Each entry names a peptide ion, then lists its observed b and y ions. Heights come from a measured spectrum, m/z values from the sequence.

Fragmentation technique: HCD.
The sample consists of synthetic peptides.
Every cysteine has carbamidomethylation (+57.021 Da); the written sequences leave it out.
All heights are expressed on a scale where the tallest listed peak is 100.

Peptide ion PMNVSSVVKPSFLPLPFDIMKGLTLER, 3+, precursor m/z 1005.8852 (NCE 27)
175.119 27% y_1
229.101 15% b_2
343.143 39% b_3
442.212 39% b_4
518.293 8% y_4
529.244 14% b_5
530.813 6% y_9(2+)
688.399 25% y_6
693.876 14% b_13(2+)
710.387 100% y_12(2+)
715.344 19% b_7
742.403 13% b_14(2+)
798.945 17% b_15(2+)
814.413 39% b_8
815.455 71% y_14(2+)
942.508 21% b_9
947.534 14% y_8
978.519 15% b_18(2+)
1037.574 55% y_18(2+)
1101.621 24% y_19(2+)
1151.156 24% y_20(2+)
1175.645 12% y_10
1200.690 13% y_21(2+)
1287.722 30% y_23(2+)
1386.745 30% b_13
1419.766 50% y_12
1596.882 14% b_15
1629.903 12% y_14

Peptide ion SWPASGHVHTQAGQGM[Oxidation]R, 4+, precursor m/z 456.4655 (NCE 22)
274.119 17% b_2
318.150 1% y_6(2+)
379.176 1% y_3
432.703 1% y_8(2+)
461.218 1% y_13(3+)
484.897 1% y_14(3+)
501.233 1% y_9(2+)
501.236 1% b_15(3+)
507.234 1% y_4
517.248 100% y_15(3+)
530.752 1% b_10(2+)
564.256 1% y_5
579.274 1% y_16(3+)
635.293 1% y_6
647.807 1% y_12(2+)
691.323 5% y_13(2+)
726.842 2% y_14(2+)
763.352 1% y_7
864.399 1% y_8

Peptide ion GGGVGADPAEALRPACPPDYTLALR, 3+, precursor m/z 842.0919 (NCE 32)
115.050 1% b_2
136.074 1% immonium Y
172.072 5% b_3
175.119 4% y_1
271.140 5% b_4
328.162 1% b_5
399.199 2% b_6
514.226 3% b_7
523.287 5% y_9(2+)
573.372 1% y_5
736.435 10% y_6
765.398 3% y_13(2+)
821.940 2% y_14(2+)
837.407 1% b_18(2+)
851.462 1% y_7
857.459 9% y_15(2+)
921.980 5% y_16(2+)
948.515 2% y_8
957.499 6% y_17(2+)
1006.025 100% y_18(2+)
1045.568 5% y_9
1063.539 17% y_19(2+)
1099.057 7% y_20(2+)
1119.036 1% b_23(2+)
1127.568 34% y_21(2+)
1151.580 1% b_13
1177.102 1% y_22(2+)
1205.598 1% y_10
1205.613 1% y_23(2+)
1276.635 2% y_11
1373.688 4% y_12

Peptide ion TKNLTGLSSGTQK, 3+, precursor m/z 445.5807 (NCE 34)
147.113 19% y_1
230.150 10% b_2
275.171 14% y_2
304.156 5% y_6(2+)
308.177 7% b_6(2+)
344.193 5% b_3
376.219 10% y_3
433.241 38% y_4
457.277 6% b_4
520.273 59% y_5
558.325 11% b_5
607.305 100% y_6
615.346 37% b_6
720.389 4% y_7
728.430 7% b_7
777.410 17% y_8

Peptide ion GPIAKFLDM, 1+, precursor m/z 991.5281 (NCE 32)
155.081 36% b_2
268.166 85% b_3
339.203 95% b_4
467.298 36% b_5
614.366 100% b_6
653.333 35% y_5
724.370 34% y_6
727.450 61% b_7
842.477 33% b_8

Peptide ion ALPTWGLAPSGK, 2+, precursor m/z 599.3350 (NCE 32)
147.113 32% y_1
185.128 11% b_2
204.134 12% y_2
291.166 6% y_3
388.219 80% y_4
408.224 5% y_8(2+)
459.256 31% y_5
507.274 69% y_10(2+)
572.340 13% y_6
626.330 8% b_6
629.362 61% y_7
815.441 100% y_8
916.489 40% y_9
1013.541 35% y_10

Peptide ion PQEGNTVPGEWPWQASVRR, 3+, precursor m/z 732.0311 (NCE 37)
175.119 30% y_1
226.119 40% b_2
355.161 13% b_3
412.183 3% b_4
500.278 24% y_8(2+)
593.317 23% y_9(2+)
686.349 4% y_11(2+)
734.876 100% y_12(2+)
784.410 24% y_13(2+)
834.934 12% y_14(2+)
891.955 4% y_15(2+)
920.466 30% y_16(2+)
984.987 42% y_17(2+)
999.548 11% y_8
1049.017 11% y_18(2+)
1185.628 5% y_9
1468.744 9% y_12

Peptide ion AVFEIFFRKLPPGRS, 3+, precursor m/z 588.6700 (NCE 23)
106.050 7% y_1
171.113 18% b_2
257.143 9% y_5(2+)
313.685 2% y_6(2+)
318.181 5% b_3
416.225 5% y_4
447.224 5% b_4
513.278 46% y_5
560.308 100% b_5
569.824 2% b_9(2+)
602.851 20% y_10(2+)
626.362 48% y_6
626.366 48% b_10(2+)
659.393 14% y_11(2+)
723.914 24% y_12(2+)
797.449 85% y_13(2+)
854.445 9% b_7
1138.641 2% b_9

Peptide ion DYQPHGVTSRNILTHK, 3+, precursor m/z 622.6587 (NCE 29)
147.113 8% y_1
279.098 15% b_2
284.172 6% y_2
385.219 4% y_3
407.156 8% b_3
484.785 1% y_8(2+)
498.303 2% y_4
504.209 1% b_4
535.309 2% y_9(2+)
584.844 1% y_10(2+)
613.354 12% y_11(2+)
628.294 1% b_11(2+)
641.268 1% b_5
681.884 16% y_12(2+)
684.836 2% b_12(2+)
725.430 1% y_6
730.410 100% y_13(2+)
741.378 2% b_13(2+)
791.902 3% b_14(2+)
794.439 4% y_14(2+)
860.432 2% b_15(2+)
1069.611 1% y_9
1225.701 3% y_11

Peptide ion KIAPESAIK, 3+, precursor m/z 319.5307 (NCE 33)
147.113 100% y_1
242.186 11% b_2
260.197 38% y_2
313.223 77% b_3
331.234 13% y_3
410.276 9% b_4
418.266 33% y_4
547.309 7% y_5

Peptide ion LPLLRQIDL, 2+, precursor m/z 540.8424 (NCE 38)
132.102 18% y_1
211.144 44% b_2
247.129 15% y_2
324.228 6% b_3
361.240 7% b_6(2+)
484.300 18% y_8(2+)
644.373 24% y_5
721.472 21% b_6
757.457 84% y_6
870.541 100% y_7
949.583 5% b_8
967.594 63% y_8

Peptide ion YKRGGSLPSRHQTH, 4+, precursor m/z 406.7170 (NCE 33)
156.077 100% y_1
224.637 1% b_3(2+)
257.124 17% y_2
261.625 3% y_4(2+)
281.658 1% b_5(2+)
288.147 16% y_7(3+)
292.166 1% b_2
316.175 3% b_9(3+)
325.174 5% b_6(2+)
339.675 1% y_5(2+)
381.716 10% b_7(2+)
383.191 11% y_6(2+)
385.183 3% y_3
413.895 3% b_11(3+)
430.243 3% b_8(2+)
431.718 80% y_7(2+)
444.901 17% y_12(3+)
448.267 2% b_3
456.581 4% b_12(3+)
487.599 67% y_13(3+)
488.260 22% y_8(2+)
490.264 4% b_13(3+)
505.288 1% b_4
522.242 3% y_4
551.809 5% b_10(2+)
562.310 4% b_5
620.339 12% b_11(2+)
649.342 9% b_6
684.368 2% b_12(2+)
762.426 6% b_7
765.375 4% y_6
862.428 5% y_7

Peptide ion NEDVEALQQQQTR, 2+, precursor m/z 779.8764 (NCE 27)
175.119 10% y_1
244.093 66% b_2
276.167 19% y_2
359.120 87% b_3
394.704 1% y_6(2+)
404.225 22% y_3
451.246 1% y_7(2+)
458.188 35% b_4
486.765 1% y_8(2+)
532.284 33% y_4
551.286 3% y_9(2+)
587.231 21% b_5
600.820 2% y_10(2+)
658.268 26% b_6
660.342 58% y_5
722.855 2% y_12(2+)
771.352 34% b_7
788.401 100% y_6
899.411 5% b_8
901.485 68% y_7
972.522 83% y_8
1027.469 4% b_9
1101.565 98% y_9
1155.528 2% b_10
1200.633 23% y_10
1283.586 1% b_11
1315.660 31% y_11
1384.634 1% b_12